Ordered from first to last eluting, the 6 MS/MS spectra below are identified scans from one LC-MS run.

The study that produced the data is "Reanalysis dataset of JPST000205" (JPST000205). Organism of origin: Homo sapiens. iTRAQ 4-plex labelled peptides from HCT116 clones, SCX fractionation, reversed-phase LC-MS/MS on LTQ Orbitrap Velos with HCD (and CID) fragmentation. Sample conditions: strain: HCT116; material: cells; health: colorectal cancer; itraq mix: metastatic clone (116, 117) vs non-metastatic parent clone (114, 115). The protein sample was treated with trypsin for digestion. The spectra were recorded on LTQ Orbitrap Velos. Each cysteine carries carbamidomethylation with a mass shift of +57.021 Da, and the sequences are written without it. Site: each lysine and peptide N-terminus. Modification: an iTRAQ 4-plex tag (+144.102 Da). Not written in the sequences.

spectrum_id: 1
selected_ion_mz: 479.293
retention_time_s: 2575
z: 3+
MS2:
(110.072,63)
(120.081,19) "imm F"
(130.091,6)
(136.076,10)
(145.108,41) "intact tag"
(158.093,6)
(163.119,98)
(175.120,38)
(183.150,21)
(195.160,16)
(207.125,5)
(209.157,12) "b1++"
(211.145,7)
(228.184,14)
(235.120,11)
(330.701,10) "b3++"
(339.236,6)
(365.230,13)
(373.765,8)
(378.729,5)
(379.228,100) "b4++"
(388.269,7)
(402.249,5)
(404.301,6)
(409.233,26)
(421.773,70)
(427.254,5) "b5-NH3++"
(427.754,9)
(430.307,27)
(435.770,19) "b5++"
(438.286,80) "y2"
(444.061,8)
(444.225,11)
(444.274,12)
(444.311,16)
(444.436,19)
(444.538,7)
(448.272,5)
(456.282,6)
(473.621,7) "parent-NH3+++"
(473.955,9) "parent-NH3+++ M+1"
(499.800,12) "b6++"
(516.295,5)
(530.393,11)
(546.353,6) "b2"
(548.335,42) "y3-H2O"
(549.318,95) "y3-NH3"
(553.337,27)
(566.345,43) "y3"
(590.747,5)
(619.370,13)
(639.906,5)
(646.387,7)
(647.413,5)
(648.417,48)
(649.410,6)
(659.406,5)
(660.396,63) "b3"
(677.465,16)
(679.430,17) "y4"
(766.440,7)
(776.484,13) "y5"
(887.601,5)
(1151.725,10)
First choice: KENPLQFK 0.99
Mods: only the fixed ones
Neutral mass: 1434.857 Da

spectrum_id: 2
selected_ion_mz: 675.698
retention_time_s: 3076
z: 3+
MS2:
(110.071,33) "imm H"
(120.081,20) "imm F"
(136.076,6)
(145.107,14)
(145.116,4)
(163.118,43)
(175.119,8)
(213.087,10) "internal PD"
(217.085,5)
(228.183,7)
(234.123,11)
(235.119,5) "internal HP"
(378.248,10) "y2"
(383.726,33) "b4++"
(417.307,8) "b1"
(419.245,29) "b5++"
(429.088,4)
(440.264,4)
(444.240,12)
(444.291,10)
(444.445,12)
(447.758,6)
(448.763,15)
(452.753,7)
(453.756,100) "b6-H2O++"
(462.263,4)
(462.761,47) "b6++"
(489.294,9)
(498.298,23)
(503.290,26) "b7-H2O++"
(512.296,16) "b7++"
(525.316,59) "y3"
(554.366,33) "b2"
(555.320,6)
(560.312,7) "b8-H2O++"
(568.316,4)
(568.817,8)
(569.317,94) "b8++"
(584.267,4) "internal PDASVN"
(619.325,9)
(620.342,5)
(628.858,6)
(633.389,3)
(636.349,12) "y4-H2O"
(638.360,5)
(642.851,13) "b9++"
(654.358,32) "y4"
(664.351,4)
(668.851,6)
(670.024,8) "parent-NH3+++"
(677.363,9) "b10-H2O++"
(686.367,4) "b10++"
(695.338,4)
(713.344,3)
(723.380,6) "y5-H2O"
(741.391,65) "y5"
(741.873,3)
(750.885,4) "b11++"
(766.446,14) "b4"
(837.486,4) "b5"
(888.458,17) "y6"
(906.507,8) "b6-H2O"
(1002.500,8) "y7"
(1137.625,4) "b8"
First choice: KHPDASVNFSEFSK 0.99
Mods: only the fixed ones
Neutral mass: 2024.072 Da

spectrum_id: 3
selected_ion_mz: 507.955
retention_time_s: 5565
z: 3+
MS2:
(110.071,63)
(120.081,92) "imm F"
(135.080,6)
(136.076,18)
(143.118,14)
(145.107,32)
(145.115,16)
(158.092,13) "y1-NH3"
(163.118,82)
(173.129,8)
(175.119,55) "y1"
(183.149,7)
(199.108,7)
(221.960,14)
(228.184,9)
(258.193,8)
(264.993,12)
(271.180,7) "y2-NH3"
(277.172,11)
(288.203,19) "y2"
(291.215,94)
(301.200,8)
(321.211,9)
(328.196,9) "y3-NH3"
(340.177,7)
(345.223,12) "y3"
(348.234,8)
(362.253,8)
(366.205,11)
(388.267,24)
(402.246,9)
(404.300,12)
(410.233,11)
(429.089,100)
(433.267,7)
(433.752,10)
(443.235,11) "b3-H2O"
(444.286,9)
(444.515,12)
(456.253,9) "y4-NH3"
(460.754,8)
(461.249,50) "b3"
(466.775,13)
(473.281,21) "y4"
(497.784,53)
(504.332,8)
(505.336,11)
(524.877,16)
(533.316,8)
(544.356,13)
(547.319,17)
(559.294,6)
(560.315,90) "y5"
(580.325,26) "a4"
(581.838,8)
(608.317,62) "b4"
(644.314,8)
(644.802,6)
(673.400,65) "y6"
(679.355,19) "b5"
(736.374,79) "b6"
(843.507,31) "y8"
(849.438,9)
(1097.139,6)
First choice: TTNFAGILSQGLR 0.99
Mods: only the fixed ones
Neutral mass: 1520.843 Da

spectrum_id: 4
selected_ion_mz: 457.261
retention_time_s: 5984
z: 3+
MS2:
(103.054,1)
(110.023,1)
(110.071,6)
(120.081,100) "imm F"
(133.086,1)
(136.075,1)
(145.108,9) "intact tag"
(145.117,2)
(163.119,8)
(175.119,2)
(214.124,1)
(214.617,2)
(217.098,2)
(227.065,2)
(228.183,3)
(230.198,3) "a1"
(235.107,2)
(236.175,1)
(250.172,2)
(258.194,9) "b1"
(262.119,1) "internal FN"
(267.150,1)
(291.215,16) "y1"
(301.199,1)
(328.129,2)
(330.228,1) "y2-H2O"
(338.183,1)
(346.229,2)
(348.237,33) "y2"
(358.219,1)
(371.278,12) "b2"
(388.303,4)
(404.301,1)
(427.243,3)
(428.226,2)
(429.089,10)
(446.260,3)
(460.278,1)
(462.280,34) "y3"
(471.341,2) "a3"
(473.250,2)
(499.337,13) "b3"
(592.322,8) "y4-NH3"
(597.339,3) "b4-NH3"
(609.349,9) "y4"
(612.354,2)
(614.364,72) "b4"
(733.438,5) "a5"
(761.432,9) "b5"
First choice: LLQDFFNGK 0.99
Mods: only the fixed ones
Neutral mass: 1368.761 Da

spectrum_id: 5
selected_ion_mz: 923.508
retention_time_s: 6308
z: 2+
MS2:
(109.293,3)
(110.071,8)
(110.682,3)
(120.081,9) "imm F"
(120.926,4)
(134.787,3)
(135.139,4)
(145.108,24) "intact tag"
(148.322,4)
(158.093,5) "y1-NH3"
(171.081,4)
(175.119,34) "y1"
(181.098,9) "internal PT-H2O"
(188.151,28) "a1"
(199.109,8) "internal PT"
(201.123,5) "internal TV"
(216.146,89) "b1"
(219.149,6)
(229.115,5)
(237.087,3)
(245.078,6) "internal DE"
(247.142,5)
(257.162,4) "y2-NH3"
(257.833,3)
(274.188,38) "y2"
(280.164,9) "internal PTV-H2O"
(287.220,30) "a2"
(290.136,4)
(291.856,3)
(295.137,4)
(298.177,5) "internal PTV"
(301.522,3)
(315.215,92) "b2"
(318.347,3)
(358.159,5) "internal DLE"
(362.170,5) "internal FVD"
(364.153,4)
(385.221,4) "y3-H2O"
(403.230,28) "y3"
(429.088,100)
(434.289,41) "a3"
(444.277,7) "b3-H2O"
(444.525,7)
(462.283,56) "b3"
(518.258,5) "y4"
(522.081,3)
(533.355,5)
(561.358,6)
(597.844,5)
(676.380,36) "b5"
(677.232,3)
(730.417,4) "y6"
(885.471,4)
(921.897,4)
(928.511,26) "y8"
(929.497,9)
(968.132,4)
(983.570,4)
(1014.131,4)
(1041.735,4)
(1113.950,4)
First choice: AVFVDLEPTVIDEVR 0.99
Mods: only the fixed ones
Neutral mass: 1845.001 Da

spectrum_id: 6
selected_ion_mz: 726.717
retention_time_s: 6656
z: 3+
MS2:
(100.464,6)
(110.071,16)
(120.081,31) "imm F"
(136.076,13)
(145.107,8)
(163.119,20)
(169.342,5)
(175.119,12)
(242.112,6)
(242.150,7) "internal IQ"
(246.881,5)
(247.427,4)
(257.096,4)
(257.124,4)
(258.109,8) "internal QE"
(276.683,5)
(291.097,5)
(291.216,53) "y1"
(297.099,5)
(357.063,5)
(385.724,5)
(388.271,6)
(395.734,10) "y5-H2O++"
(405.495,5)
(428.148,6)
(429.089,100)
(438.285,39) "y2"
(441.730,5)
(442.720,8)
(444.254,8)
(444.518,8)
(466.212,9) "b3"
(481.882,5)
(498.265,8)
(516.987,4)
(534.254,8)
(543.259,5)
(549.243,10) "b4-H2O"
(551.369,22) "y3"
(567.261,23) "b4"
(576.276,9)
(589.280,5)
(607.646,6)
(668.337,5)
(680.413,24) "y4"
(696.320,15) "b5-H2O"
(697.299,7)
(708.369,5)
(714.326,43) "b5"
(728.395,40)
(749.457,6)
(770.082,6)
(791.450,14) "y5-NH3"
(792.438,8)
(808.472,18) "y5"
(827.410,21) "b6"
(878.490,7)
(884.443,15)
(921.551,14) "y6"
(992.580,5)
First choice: M[+15.9949]SSTFIGNSTAIQELFK 0.99
Mods: oxidation on M1
Neutral mass: 2177.129 Da